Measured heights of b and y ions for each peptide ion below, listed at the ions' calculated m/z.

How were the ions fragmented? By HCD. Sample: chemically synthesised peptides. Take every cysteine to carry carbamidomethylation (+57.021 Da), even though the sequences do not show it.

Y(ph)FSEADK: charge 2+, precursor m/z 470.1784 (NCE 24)
147.1128 50 y1
262.1397 80 y2
333.1768 130 y3
348.6636 10 y6²⁺
391.1053 190 b2
462.2195 100 y4
478.1374 50 b3
549.2515 999 y5
696.3199 140 y6

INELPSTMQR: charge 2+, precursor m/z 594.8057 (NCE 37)
175.1190 100 y1
228.1343 350 b2
303.1775 20 y2
357.1768 340 b3
360.1789 40 y6²⁺
434.2180 30 y3
535.2657 30 y4
622.2977 80 y5
719.3505 999 y6
832.4346 140 y7
961.4772 140 y8
1075.5200 70 y9

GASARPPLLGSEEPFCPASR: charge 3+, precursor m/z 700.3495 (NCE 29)
129.0659 30 b2
175.1190 30 y1
216.0979 20 b3
262.1510 30 y2
270.6481 20 b6²⁺
295.6394 30 y5²⁺
319.1745 20 b7²⁺
333.1881 20 y3
369.1736 20 y6²⁺
375.7165 30 b8²⁺
417.7000 509 y7²⁺
430.2408 370 y4
432.2585 50 b9²⁺
443.2361 200 b5
460.7693 100 b10²⁺
482.2213 10 y8²⁺
504.2853 80 b11²⁺
568.8066 50 b12²⁺
590.2715 200 y5
633.3279 100 b13²⁺
737.3399 140 y6
750.4257 200 b8
828.9061 30 y15²⁺
834.3927 999 y7
835.4037 450 b16²⁺
863.5098 210 b9
906.9567 10 y16²⁺
920.5312 120 b10
942.4753 20 y17²⁺
963.4353 140 y8
985.9913 40 y18²⁺
1007.5632 80 b11
1092.4779 40 y9
1136.6058 90 b12
1179.5099 30 y10
1236.5314 50 y11
1265.6484 190 b13
1349.6155 10 y12

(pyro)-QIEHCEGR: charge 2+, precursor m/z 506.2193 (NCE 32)
175.1190 60 y1
225.1234 60 b2
232.1404 350 y2
329.6399 899 y5²⁺
361.1830 250 y3
394.1612 170 y6²⁺
450.7032 20 y7²⁺
491.2249 250 b4
521.2137 999 y4
651.2555 90 b5
658.2726 350 y5
780.2981 110 b6
787.3152 110 y6
837.3196 30 b7

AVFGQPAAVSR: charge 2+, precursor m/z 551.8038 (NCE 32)
171.1128 160 b2
175.1190 20 y1
262.1510 50 y2
300.6768 70 y6²⁺
318.1812 50 b3
361.2194 30 y3
375.2027 40 b4
466.7511 20 y9²⁺
503.2936 40 y5
600.3464 999 y6
728.4050 60 y7
785.4265 260 y8
932.4948 230 y9

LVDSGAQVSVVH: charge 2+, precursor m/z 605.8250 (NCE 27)
156.0768 220 y1
213.1598 819 b2
255.1452 140 y2
328.1867 310 b3
334.6899 10 y6²⁺
354.2136 100 y3
398.7192 10 y8²⁺
415.2187 80 b4
441.2456 330 y4
442.2352 70 y9²⁺
472.2402 30 b5
499.7487 60 y10²⁺
540.3140 180 y5
543.2773 40 b6
549.2829 70 y11²⁺
668.3726 150 y6
671.3359 40 b7
739.4097 110 y7
770.4043 30 b8
796.4312 200 y8
883.4632 240 y9
998.4902 999 y10
1097.5586 60 y11